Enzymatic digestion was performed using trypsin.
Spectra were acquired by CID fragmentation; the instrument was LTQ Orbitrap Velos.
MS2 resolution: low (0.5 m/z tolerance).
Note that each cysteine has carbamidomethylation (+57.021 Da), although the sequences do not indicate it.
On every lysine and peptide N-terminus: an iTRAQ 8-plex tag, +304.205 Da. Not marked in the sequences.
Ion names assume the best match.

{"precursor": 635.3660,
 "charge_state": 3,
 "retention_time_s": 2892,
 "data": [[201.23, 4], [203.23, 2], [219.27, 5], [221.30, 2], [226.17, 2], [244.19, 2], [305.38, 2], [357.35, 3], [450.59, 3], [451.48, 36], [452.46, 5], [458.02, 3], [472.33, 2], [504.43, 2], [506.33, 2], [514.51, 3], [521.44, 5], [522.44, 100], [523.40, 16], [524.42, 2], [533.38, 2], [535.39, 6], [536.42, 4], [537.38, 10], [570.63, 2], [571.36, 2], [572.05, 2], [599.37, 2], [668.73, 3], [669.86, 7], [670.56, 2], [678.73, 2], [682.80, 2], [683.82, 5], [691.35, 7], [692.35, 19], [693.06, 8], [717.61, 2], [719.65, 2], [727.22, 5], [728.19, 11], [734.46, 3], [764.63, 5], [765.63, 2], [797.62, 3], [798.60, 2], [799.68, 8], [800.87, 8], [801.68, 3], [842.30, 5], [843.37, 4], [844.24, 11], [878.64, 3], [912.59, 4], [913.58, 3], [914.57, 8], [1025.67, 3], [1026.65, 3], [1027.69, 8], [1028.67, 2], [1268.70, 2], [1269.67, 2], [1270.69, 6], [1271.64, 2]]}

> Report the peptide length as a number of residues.
11 residues long.

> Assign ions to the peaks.
y1 451.48, y5 878.64, y7++ 570.63, y8 1268.70, y10++ 727.22, b5 912.59, y2-NH3 521.44, b5 M+1 913.58

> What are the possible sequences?
M[Oxidation]ALEFNRLASK, very high, 98%

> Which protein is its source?
TNFAIP3-interacting protein 1 (Tnip1, A6HEJ9, Rattus norvegicus), residues 202 to 212.

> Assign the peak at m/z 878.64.
m/z: 878.64 | Ion: y5 | Description: the last 5 residues (RLASK), charge 1+

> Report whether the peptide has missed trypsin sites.
Yes, 1; the enzyme did not cut after R7.